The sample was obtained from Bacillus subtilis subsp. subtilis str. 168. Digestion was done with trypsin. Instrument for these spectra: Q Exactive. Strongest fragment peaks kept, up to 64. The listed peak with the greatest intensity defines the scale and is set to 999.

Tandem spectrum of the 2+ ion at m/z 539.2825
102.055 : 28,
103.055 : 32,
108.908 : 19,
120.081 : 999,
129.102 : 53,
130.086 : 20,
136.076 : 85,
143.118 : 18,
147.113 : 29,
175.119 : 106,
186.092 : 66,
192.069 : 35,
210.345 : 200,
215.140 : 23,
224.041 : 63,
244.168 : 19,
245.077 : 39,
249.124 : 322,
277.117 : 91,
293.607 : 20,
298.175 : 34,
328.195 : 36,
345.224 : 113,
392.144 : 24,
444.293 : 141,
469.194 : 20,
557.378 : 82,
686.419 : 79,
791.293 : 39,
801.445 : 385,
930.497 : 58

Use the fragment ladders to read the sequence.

A precursor at m/z 539.2825 with charge 2+ means a neutral mass of 1076.550 Da.

Start at 19.018 (water plus a proton) and follow the y series from the C-terminus:
y1 175.119: +156.101 = R
y3 345.224: +170.105 = possibly A + V, or G + L/I
y4 444.293: +99.069 = V
y5 557.378: +113.085 = L/I
y6 686.419: +129.041 = E
y7 801.445: +115.026 = D
y8 930.497: +129.052 = E
End of the y ladder to MH+: 147.06 = F

b-ion ladder, read starting at the N-terminus, from a single proton (1.007):
b2 277.117: +276.110 = possibly E + F
b3 392.144: +115.027 = D

Partial sequence: FEDELV{170.105}R. I and L are not distinguished.

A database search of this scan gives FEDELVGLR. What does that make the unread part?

The gap of 170.105 is GL, calculated 170.106.
Its calculated mass is 1076.550 Da, and the precursor gives 1076.550.

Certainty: very strong, 99%
Matched peaks: 175.119 = y1 | 345.224 = y3 | 444.293 = y4 | 557.378 = y5 | 686.419 = y6 | 801.445 = y7 | 930.497 = y8 | 277.117 = b2 | 392.144 = b3 | 328.195 = y3-NH3 | 249.124 = a2 | 245.077 = internal-ED | 102.055 = imm(E) | 120.081 = imm(F)